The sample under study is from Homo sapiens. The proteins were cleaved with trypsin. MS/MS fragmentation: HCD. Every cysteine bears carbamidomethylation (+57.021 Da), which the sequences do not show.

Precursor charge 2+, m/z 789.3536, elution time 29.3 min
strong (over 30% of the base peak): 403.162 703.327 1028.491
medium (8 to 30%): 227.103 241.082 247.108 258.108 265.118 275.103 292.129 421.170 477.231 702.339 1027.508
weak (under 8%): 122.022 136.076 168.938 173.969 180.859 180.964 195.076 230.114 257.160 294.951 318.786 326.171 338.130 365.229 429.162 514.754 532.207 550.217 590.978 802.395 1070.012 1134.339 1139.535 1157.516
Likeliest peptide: EYQEPEVPESN[+0.9840]QK
Confidence in the match: 70%
Other contenders: EYQEPEVPESNQ[+0.9840]K, probability 20%
Measured neutral mass: 1576.693 Da
Interpreted peaks for the leading candidate: y4 (477.231) | y6 (703.327) | y7 (802.395) | y9 (1028.491) | y9^2 (514.754) | b3 (421.170) | b4 (550.217) | y2-18 (257.160) | y10-18 (1139.535) | b2-18 (275.103) | b3-18 (403.162) | b4-18 (532.207) | a2 (265.118) | internal EP (227.103) | internal QE-28 (230.114) | internal QE (258.108) | internal YQ (292.129) | internal PEV (326.171) | internal PESN[+0.9840] (429.162) | imm. Y (136.076)